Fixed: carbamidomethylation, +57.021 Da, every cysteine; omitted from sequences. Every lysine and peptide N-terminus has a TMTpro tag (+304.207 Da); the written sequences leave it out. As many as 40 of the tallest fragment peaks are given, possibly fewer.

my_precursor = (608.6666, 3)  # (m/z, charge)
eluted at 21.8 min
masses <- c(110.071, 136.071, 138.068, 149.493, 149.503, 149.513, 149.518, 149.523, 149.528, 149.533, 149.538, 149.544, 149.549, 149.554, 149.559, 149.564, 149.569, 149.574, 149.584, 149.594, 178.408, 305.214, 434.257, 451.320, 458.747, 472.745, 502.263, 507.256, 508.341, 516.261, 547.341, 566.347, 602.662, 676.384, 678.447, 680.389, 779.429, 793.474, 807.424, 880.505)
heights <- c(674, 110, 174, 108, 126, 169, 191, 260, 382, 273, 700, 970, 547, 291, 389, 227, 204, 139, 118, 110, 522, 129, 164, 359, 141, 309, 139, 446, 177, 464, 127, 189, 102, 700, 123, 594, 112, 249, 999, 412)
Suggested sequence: EIEMHSINDK, secure
Mods: only the fixed ones; Elemental formula: C66[13C]14H132N16[15N]4O25S; Calculated mass: 1822.9744 Da; Intensity explained: 48%; Backbone bonds with an ion: 9 of 9; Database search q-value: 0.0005; Neutral mass: 1822.978 Da; Stretches of unproven order: none
Peak annotations: 451.320 (y1+), 566.347 (y2+), 680.389 (y3+), 793.474 (y4+), 880.505 (y5+), 434.257 (b1+), 547.341 (b2+), 676.384 (b3+), 807.424 (b4+), 472.745 (b5++), 516.261 (b6++), 507.256 (b6-H2O++), 779.429 (a4+), 602.662 (parent-H2O+++), 110.071 (Imm-H), 305.214 (intact tag)

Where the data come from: This one is from Homo sapiens. Recorded for this sample: strain: HCT116; material: cell lysate; extract: soluble fraction after 48-58 °C heat gradient; multiplexed treatments: water control, O-acetyl-ADP-ribose, ADP-ribose, nicotinamide, NAD, AMP (1 mM each). Digestion: trypsin. MS2 spectra: HCD, acquired on Orbitrap Fusion Lumos.